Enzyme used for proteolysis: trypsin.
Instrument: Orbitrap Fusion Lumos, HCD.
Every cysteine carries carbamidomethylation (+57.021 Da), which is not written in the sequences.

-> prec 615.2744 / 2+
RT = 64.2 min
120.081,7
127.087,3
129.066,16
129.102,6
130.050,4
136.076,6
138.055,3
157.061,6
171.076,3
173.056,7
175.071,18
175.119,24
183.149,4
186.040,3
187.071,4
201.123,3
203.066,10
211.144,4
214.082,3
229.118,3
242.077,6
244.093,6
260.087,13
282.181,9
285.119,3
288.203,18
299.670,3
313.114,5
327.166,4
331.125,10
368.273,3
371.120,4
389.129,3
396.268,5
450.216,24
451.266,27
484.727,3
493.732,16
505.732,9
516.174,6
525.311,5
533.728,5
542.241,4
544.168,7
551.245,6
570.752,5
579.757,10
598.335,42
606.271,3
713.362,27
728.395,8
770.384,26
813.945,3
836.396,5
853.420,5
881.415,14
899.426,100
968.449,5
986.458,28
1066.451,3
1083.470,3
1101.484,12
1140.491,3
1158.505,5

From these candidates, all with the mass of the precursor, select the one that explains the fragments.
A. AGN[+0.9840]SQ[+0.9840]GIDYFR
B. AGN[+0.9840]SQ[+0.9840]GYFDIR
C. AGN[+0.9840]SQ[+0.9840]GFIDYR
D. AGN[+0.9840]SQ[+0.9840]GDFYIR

(D)
Matched b and y ion counts: 14 for A, 15 for B, 14 for C and 17 for D.

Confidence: very high, 99%
Explained peaks: 120.081 [imm. F], 129.066 [b2], 136.076 [imm. Y], 173.056 [int(GN[+0.9840])], 175.071 [int(N[+0.9840]S-CO)], 175.119 [y1], 187.071 [int(Q[+0.9840]G)], 203.066 [int(N[+0.9840]S)], 242.077 [int(GN[+0.9840]S-H2O)], 244.093 [b3], 260.087 [int(GN[+0.9840]S)], 288.203 [y2], 313.114 [b4-H2O], 331.125 [b4], 389.129 [int(GN[+0.9840]SQ[+0.9840])], 450.216 [y7++], 451.266 [y3], 484.727 [y8-H2O++], 493.732 [y8++], 542.241 [y9-H2O++], 551.245 [y9++], 570.752 [y10-H2O++], 579.757 [y10++], 598.335 [y4], 606.271 [p-H2O++], 713.362 [y5], 770.384 [y6], 881.415 [y7-H2O], 899.426 [y7], 968.449 [y8-H2O], 986.458 [y8], 1083.470 [y9-H2O], 1101.484 [y9], 1140.491 [y10-H2O], 1158.505 [y10]